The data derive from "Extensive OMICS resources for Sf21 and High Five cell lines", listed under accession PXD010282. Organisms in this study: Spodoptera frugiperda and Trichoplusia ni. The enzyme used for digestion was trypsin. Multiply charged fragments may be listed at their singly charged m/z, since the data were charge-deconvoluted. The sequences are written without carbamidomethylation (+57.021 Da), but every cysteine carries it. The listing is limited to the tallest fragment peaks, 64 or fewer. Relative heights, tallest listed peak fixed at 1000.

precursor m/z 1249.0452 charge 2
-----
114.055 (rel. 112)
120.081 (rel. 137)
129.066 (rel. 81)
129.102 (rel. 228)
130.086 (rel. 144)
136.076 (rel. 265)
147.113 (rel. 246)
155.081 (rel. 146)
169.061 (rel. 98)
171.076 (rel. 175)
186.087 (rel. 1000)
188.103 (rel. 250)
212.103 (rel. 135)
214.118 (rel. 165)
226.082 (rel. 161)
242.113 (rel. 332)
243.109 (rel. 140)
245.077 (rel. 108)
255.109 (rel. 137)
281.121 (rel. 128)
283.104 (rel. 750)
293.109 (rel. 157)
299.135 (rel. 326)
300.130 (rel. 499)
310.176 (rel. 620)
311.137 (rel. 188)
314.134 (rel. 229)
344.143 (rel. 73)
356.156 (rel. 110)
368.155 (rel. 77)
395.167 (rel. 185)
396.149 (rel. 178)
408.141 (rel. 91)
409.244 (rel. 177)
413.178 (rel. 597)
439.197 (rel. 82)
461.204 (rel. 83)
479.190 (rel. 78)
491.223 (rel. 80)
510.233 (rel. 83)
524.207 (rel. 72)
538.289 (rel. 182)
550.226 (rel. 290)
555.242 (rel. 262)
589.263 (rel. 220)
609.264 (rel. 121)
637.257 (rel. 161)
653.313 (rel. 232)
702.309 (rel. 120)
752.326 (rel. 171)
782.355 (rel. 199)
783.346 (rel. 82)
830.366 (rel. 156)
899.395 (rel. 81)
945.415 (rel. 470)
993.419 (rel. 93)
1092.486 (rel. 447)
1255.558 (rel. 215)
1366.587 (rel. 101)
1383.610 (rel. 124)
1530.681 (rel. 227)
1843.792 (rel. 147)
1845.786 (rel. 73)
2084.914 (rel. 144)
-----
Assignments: 147.113: y1 | 310.176: y2 | 409.244: y3 | 538.289: y4 | 653.313: y5 | 782.355: y6 | 945.415: y7 | 1092.486: y8 | 1255.558: y9 | 1383.610: y10 | 1530.681: y11 | 1843.792: y14 | 2084.914: y17 | 114.055: b1 | 171.076: b2 | 299.135: b3 | 413.178: b4 | 510.233: b5 | 129.102: y1-H2O | 130.086: y1-NH3 | 1366.587: y10-NH3 | 395.167: b4-H2O | 396.149: b4-NH3 | 550.226: b6-NH3 | 637.257: b7-NH3 | 155.081: internal PG | 186.087: internal GQ | 212.103: internal NP | 242.113: internal PGS | 243.109: internal QN | 245.077: internal ED | 300.130: internal GQN | 311.137: internal YF | 314.134: internal PTD | 344.143: internal DEV | 356.156: internal NPGS | 408.141: internal YED | 439.197: internal FQY | 461.204: internal PTDF | 555.242: internal PGSPTD | 589.263: internal PTDFQ | 752.326: internal PTDFQY | 120.081: immonium F | 136.076: immonium Y
Candidate: (+42.01)-AGQNPGSPTDFQYFYEDEVYK (secure, 99%)
PTMs: acetylation on the N-terminus
Calculated mass: 2496.0758 Da
Mass error: +0.0 ppm
Share of listed intensity explained: 78%
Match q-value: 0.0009
Order not shown by the fragments: G6-S7, P8-D10